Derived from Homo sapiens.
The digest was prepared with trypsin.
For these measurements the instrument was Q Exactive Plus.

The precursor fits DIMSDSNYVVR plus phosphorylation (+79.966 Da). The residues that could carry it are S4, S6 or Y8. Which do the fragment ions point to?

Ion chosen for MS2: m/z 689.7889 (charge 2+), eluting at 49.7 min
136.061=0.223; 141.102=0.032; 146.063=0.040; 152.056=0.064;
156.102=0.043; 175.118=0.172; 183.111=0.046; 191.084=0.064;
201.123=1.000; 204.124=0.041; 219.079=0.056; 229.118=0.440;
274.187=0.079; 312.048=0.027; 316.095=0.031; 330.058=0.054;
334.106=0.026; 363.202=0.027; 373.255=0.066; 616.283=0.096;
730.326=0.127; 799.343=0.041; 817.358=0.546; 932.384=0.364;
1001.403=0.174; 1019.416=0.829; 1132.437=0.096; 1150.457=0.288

Modification site Y8, peptide DIMSDSNY[Phospho]VVR. Checked against y4 at 616.283 and y5 at 730.326: Y8 fits, no fit for S6. Putting the modification on Y8 matches y5 at 730.326, y6 at 817.358 and y7 at 932.384; putting it on S4 does not.

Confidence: 99%
Fragment matches:
mz,ion
175.118,y1
191.084,int(MS-28)
201.123,a2
219.079,int(MS)
229.118,b2
274.187,y2
316.095,int(MSD-18)
334.106,int(MSD)
373.255,y3
616.283,y4
730.326,y5
799.343,y6-18
817.358,y6
932.384,y7
1001.403,y8-18
1019.416,y8
1132.437,y9-18
1150.457,y9